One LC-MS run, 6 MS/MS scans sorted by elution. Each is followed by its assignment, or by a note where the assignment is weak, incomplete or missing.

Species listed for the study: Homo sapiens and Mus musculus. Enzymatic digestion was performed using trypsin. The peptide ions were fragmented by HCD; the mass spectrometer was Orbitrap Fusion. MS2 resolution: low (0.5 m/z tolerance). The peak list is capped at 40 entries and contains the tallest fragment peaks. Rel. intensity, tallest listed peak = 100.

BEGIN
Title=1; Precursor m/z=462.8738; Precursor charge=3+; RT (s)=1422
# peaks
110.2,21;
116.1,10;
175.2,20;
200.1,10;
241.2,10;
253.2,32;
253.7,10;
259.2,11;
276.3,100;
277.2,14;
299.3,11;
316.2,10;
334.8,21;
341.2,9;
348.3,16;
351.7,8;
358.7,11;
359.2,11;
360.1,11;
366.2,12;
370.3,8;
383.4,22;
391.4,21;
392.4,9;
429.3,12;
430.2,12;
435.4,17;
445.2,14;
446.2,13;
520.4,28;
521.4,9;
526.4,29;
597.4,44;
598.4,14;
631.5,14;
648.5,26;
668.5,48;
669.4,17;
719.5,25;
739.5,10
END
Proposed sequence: HDLC[+57.0215]AAAQEN[+0.9840]TR
Assignment confidence: secure
Close rivals: none
Theoretical neutral mass: 1385.5994 Da
Precursor mass error: +0.1 ppm
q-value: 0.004
Order not shown by the fragments: H1-D2, L3-C4
Annotation:
| m/z | ion |
|---|---|
| 175.2 | y1 |
| 276.3 | y2 |
| 391.4 | y3 |
| 520.4 | y4 |
| 648.5 | y5 |
| 719.5 | y6 |
| 253.2 | b2 |
| 526.4 | b4 |
| 597.4 | b5 |
| 299.3 | b5++ |
| 668.5 | b6 |
| 334.8 | b6++ |
| 739.5 | b7 |
| 370.3 | b7++ |
| 631.5 | y5-NH3 |
| 348.3 | b3-H2O |
| 110.2 | immonium H |
| 521.4 | y4 isotope |
| 598.4 | b5 isotope |
| 669.4 | b6 isotope |

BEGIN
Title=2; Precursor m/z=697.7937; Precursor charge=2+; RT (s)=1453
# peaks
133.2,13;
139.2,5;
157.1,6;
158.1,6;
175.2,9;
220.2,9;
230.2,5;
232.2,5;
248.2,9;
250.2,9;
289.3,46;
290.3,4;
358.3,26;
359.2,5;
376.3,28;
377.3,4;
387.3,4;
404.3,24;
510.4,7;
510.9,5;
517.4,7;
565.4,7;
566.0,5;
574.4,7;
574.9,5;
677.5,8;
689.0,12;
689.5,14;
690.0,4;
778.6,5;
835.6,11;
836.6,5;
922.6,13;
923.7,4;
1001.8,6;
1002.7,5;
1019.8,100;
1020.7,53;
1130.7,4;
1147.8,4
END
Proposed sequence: C[+57.0215]SQPSGTC[+57.0215]LN[+0.9840]GGR
Assignment confidence: secure
Close rivals: none
Theoretical neutral mass: 1393.5714 Da
Precursor mass error: +1.0 ppm
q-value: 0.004
Order not shown by the fragments: C1-S2
Annotation:
| m/z | ion |
|---|---|
| 175.2 | y1 |
| 232.2 | y2 |
| 289.3 | y3 |
| 404.3 | y4 |
| 517.4 | y5 |
| 677.5 | y6 |
| 778.6 | y7 |
| 835.6 | y8 |
| 922.6 | y9 |
| 1019.8 | y10 |
| 510.4 | y10++ |
| 1147.8 | y11 |
| 574.4 | y11++ |
| 248.2 | b2 |
| 376.3 | b3 |
| 157.1 | y1-H2O |
| 387.3 | y4-NH3 |
| 1001.8 | y10-H2O |
| 1130.7 | y11-NH3 |
| 230.2 | b2-H2O |
| 358.3 | b3-H2O |
| 133.2 | a1 |
| 220.2 | a2 |
| 689.0 | p-H2O++ |
| 377.3 | b3 isotope |
| 836.6 | y8 isotope |
| 923.7 | y9 isotope |
| 1020.7 | y10 isotope |

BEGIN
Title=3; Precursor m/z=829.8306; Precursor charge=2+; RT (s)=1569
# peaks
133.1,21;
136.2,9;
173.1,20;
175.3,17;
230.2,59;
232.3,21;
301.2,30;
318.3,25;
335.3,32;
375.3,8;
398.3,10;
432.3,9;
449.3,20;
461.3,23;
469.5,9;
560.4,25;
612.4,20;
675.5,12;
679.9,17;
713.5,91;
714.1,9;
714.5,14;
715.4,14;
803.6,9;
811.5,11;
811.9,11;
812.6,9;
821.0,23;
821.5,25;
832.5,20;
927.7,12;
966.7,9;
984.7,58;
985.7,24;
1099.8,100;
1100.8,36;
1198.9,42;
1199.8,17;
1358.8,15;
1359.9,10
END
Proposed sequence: N[+0.9840]GGAC[+57.0215]VDGVN[+0.9840]TYNC[+57.0215]R
Assignment confidence: secure
Close rivals: none
Theoretical neutral mass: 1657.6461 Da
Precursor mass error: +0.3 ppm
Order not shown by the fragments: N1-G2, V9-N10
Annotation:
| m/z | ion |
|---|---|
| 175.3 | y1 |
| 335.3 | y2 |
| 449.3 | y3 |
| 612.4 | y4 |
| 713.5 | y5 |
| 927.7 | y7 |
| 984.7 | y8 |
| 1099.8 | y9 |
| 1198.9 | y10 |
| 1358.8 | y11 |
| 679.9 | y11++ |
| 173.1 | b2 |
| 230.2 | b3 |
| 301.2 | b4 |
| 461.3 | b5 |
| 560.4 | b6 |
| 675.5 | b7 |
| 318.3 | y2-NH3 |
| 432.3 | y3-NH3 |
| 811.5 | y6-NH3 |
| 803.6 | a9 |
| 821.0 | p-H2O++ |
| 136.2 | immonium Y |
| 985.7 | y8 isotope |
| 1100.8 | y9 isotope |
| 1199.8 | y10 isotope |
| 1359.9 | y11 isotope |

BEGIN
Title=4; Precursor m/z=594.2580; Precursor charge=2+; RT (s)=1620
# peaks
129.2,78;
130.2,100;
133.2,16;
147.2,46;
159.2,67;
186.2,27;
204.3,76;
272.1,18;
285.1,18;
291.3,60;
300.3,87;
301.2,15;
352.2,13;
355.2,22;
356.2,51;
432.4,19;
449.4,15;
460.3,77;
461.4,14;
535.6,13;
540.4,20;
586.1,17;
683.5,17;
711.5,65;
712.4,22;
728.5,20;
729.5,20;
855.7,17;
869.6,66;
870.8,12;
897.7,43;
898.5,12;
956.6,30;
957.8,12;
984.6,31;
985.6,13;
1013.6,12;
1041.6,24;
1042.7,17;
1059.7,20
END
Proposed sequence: C[+39.9949]RC[+57.0215]PPGWSGK
Assignment confidence: favoured
Close rivals: none
Annotation:
| m/z | ion |
|---|---|
| 147.2 | y1 |
| 204.3 | y2 |
| 291.3 | y3 |
| 728.5 | y7 |
| 300.3 | b2 |
| 460.3 | b3 |
| 711.5 | b6 |
| 449.4 | b7++ |
| 984.6 | b8 |
| 1041.6 | b9 |
| 129.2 | y1-H2O |
| 186.2 | y2-H2O |
| 540.4 | b4-NH3 |
| 272.1 | a2 |
| 432.4 | a3 |
| 683.5 | a6 |
| 159.2 | immonium W |
| 461.4 | b3 isotope |
| 712.4 | b6 isotope |
| 985.6 | b8 isotope |
| 1042.7 | b9 isotope |

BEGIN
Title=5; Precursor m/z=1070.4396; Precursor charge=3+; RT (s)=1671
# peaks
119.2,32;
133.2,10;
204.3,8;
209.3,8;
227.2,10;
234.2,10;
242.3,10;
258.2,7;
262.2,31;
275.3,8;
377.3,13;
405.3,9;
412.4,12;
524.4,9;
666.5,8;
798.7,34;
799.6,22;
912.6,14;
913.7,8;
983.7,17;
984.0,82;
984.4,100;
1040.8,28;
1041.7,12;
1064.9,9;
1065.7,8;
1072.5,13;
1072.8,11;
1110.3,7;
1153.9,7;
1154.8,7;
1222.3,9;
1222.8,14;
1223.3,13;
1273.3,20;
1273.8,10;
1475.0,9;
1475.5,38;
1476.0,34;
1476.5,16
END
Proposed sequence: TC[+57.0215]PSGYTGPAC[+57.0215]SQDVDEC[+57.0215]ALGANPC[+57.0215]EHAGK
Assignment confidence: probable
Close rivals: none
Theoretical neutral mass: 3208.2954 Da
Precursor mass error: +0.5 ppm
Order not shown by the fragments: T1-C2, P3-Y6, G8-A19, P24-E26, G29-K30
Annotation:
| m/z | ion |
|---|---|
| 204.3 | y2 |
| 275.3 | y3 |
| 412.4 | y4 |
| 798.7 | y7 |
| 912.6 | y8 |
| 983.7 | y9 |
| 1040.8 | y10 |
| 1153.9 | y11 |
| 1222.3 | y23++ |
| 1475.0 | y28++ |
| 262.2 | b2 |
| 666.5 | b6 |
| 258.2 | y3-NH3 |
| 524.4 | y5-NH3 |
| 984.4 | b18-H2O++ |
| 234.2 | a2 |
| 1064.9 | p-H2O+++ |
| 799.6 | y7 isotope |
| 1041.7 | y10 isotope |

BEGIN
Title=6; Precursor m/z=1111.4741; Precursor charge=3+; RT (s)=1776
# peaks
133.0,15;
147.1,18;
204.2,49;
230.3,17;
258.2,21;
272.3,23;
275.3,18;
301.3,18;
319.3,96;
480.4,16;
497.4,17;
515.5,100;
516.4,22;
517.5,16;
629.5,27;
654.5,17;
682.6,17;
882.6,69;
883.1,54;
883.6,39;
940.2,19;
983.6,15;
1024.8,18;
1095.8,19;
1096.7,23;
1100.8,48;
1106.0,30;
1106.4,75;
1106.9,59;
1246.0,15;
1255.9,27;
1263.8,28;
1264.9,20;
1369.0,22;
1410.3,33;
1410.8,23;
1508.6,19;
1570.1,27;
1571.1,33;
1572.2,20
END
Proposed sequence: TGLLC[+57.0215]HLNDAC[+57.0215]ISNPC[+57.0215]NEGSNC[+57.0215]DTNPVN[+0.9840]GK
Assignment confidence: probable
Close rivals: none
Theoretical neutral mass: 3331.3962 Da
Precursor mass error: +1.3 ppm
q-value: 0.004
Order not shown by the fragments: T1-L3, L4-H6, L7-D9, S13-N14, P15-E18, G19-T24, P26-V27
Annotation:
| m/z | ion |
|---|---|
| 147.1 | y1 |
| 204.2 | y2 |
| 319.3 | y3 |
| 515.5 | y5 |
| 629.5 | y6 |
| 1263.8 | y12 |
| 882.6 | y16++ |
| 272.3 | b3 |
| 682.6 | b6 |
| 1024.8 | b9 |
| 1095.8 | b10 |
| 1255.9 | b11 |
| 1369.0 | b12 |
| 1570.1 | b14 |
| 301.3 | y3-H2O |
| 497.4 | y5-H2O |
| 654.5 | a6 |
| 516.4 | y5 isotope |
| 1264.9 | y12 isotope |